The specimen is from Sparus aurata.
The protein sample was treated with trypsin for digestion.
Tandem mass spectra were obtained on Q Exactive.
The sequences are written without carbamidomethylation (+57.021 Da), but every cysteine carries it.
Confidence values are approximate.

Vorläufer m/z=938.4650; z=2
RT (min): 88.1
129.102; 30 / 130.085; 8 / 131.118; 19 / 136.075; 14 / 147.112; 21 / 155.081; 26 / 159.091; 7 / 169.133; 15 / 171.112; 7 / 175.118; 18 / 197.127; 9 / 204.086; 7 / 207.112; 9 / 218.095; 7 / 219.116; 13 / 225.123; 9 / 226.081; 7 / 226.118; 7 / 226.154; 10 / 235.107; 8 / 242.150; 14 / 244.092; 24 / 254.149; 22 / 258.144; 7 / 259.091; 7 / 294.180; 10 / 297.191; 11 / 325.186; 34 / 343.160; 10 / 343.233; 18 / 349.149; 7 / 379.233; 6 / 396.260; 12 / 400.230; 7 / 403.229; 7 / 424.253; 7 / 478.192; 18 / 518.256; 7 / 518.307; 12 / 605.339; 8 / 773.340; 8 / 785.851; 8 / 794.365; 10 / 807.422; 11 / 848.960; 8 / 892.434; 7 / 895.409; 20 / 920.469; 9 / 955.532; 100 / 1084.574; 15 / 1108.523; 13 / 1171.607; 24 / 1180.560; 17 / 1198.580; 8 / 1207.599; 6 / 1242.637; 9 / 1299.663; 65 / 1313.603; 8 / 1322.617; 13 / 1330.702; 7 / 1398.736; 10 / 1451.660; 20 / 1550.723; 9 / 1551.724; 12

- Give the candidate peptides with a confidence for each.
  AYNEVGASEPGPVSPVFR
Est. probability: 99%
Close rivals: none close

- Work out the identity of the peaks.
  - Imm-Y, 136.08
- y1, 175.12
- a2, 207.11
- b2, 235.11
- GPV internal, 254.15
- NEV internal, 343.16
- b3, 349.15
- b4, 478.19
- y4, 518.31
- y5, 605.34
- y9, 955.53
- y10, 1084.57
- y11, 1171.61
- y12, 1242.64
- y13, 1299.66
- y14, 1398.74

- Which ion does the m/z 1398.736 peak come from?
  m/z 1398.736 corresponds to y14, i.e. the last 14 residues (VGASEPGPVSPVFR), charge 1+.

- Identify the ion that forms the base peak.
  The signal at m/z 955.532 corresponds to y9, namely the last 9 residues (PGPVSPVFR), charge 1+.

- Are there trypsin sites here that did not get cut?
  None.